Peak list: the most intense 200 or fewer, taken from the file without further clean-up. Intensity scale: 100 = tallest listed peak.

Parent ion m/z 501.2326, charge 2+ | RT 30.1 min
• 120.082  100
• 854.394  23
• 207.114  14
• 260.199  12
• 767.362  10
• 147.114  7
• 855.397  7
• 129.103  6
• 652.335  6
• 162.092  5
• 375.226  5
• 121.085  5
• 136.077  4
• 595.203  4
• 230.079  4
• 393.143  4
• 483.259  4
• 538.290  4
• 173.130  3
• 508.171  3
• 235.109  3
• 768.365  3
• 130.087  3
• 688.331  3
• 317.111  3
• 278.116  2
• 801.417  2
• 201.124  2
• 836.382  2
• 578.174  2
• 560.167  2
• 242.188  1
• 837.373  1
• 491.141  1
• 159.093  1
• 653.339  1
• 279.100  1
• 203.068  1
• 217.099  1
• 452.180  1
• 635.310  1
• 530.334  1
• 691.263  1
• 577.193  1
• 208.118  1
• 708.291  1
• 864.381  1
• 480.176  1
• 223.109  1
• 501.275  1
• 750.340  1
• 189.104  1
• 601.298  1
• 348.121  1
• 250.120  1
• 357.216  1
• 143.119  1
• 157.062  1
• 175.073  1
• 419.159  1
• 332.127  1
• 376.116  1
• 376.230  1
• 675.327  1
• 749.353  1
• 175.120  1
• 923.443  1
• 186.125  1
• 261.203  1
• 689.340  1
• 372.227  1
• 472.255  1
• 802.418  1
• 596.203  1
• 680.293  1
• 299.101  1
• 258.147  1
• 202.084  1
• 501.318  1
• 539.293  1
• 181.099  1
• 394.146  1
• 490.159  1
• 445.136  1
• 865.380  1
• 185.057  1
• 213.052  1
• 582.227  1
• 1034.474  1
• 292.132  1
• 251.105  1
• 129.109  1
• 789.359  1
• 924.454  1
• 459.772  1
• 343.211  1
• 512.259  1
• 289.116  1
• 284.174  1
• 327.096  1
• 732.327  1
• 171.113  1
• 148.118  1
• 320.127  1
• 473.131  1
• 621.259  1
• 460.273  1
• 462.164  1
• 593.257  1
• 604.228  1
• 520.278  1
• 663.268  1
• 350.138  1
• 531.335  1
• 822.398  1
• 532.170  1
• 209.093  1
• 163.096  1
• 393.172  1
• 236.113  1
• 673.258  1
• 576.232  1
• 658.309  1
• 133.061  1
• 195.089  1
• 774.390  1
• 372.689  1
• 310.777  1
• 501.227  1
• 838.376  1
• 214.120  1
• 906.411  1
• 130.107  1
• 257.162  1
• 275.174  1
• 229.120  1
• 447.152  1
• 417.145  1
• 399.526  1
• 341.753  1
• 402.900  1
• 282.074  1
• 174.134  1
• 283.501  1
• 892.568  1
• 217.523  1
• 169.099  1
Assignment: FSDNYDLK, 99%
Chemical formula: C45H64N10O16 | Calculated monoisotopic mass: 1000.4502 Da | Error: +0.5 ppm | Explained intensity: 79% | Bonds covered: 7 of 7 | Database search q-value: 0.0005 | Protein: calcium/calmodulin-dependent protein kinase (LOC113502491, A0A7E5WIA4) | Residues: 13-20 | Organism: Trichoplusia ni | Precursor neutral mass: 1000.451 Da | Residues whose order the peaks leave open: none
Identified fragments: imm F = 120.082, y7 = 854.394, a2 = 207.114, y2 = 260.199, y6 = 767.362, y1 = 147.114, y7 iso1 = 855.397, y1-H2O = 129.103, y5 = 652.335, y3 = 375.226, imm F iso1 = 121.085, imm Y = 136.077, int. DN = 230.079, int. DNY = 393.143, y4 = 538.290, int. DNYD = 508.171, b2 = 235.109, y6 iso1 = 768.365, y1-NH3 = 130.087, int. SDN = 317.111, int. NY = 278.116, int. DL-CO = 201.124, y7-H2O = 836.382, y2-H2O = 242.188, y7-NH3 = 837.373, y5 iso1 = 653.339, int. YD = 279.100, int. SD = 203.068, b2-H2O = 217.099, y5-NH3 = 635.310, a2 iso1 = 208.118, int. SDNY = 480.176, y6-NH3 = 750.340, int. NY-CO = 250.120, y3-H2O = 357.216, int. SD-CO = 175.073, b3-H2O = 332.127, y3 iso1 = 376.230, y6-H2O = 749.353, y2 iso1 = 261.203, int. SDN-H2O = 299.101, int. DN-CO = 202.084, y4 iso1 = 539.293, int. DNY iso1 = 394.146, int. SD-H2O = 185.057, int. YD-CO = 251.105, y1 iso1 = 148.118, y4-H2O = 520.278, b3 = 350.138, b2 iso1 = 236.113, y7-NH3 iso1 = 838.376, y1-H2O iso1 = 130.107, int. DL = 229.120, b4-NH3 = 447.152

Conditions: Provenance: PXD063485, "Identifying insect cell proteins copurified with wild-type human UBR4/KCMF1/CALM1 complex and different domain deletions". The sample originates from Trichoplusia ni. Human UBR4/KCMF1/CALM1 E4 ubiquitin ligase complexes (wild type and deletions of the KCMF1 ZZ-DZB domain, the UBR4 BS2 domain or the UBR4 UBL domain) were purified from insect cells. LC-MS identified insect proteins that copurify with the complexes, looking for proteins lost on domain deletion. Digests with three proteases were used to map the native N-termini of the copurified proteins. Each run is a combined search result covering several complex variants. Experimental condition: strain: High Five cells; material: purified recombinant human UBR4/KCMF1/CALM1 complex with copurified insect proteins; extract: HisTrap affinity and size-exclusion purification. The enzyme used for digestion was trypsin. The instrument in this experiment was Orbitrap Exploris 480; ions were fragmented by HCD.